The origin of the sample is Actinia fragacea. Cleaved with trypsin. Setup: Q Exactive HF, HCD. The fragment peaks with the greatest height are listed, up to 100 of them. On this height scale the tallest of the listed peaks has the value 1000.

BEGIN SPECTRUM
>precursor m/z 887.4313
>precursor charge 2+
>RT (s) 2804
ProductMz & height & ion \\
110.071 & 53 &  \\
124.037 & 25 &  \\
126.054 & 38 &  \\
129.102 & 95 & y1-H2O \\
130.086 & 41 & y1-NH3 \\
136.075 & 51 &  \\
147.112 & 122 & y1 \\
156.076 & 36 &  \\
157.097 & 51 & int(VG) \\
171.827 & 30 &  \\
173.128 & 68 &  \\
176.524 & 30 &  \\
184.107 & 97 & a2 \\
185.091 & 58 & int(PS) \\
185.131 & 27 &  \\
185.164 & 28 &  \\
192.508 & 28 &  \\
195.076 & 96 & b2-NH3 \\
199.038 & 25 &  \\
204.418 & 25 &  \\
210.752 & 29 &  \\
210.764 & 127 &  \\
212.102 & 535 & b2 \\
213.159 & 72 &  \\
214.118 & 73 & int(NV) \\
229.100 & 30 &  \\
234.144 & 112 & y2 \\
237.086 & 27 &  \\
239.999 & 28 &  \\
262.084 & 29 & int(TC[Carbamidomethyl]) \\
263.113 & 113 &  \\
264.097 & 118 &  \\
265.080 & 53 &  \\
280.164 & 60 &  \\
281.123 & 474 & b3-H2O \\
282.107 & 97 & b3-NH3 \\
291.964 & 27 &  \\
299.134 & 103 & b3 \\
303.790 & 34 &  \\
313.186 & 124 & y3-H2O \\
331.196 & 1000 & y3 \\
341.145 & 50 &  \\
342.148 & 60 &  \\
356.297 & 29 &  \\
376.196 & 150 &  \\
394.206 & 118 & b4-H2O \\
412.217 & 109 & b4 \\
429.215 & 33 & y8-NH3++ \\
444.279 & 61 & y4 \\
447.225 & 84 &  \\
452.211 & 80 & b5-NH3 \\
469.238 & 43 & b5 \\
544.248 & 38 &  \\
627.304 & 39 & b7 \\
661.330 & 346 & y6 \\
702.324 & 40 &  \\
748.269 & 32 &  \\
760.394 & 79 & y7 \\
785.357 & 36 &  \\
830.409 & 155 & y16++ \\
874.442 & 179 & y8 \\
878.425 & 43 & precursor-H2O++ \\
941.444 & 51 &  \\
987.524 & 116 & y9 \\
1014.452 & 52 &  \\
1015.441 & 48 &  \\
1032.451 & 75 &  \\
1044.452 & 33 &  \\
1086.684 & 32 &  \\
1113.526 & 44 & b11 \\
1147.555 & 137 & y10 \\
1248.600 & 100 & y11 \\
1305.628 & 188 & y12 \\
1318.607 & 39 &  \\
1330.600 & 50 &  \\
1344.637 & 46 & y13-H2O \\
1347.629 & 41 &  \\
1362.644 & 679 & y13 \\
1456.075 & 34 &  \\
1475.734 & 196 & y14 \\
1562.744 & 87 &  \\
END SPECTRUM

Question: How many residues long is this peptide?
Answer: Its length is 17 residues.

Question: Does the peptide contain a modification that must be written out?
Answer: Yes. To be listed: carbamidomethylation on C8 and carbamidomethylation on C13.

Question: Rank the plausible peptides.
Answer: NPSLGGTC[Carbamidomethyl]LNVGC[Carbamidomethyl]IPSK
Confidence in the match: 99%
Next best: none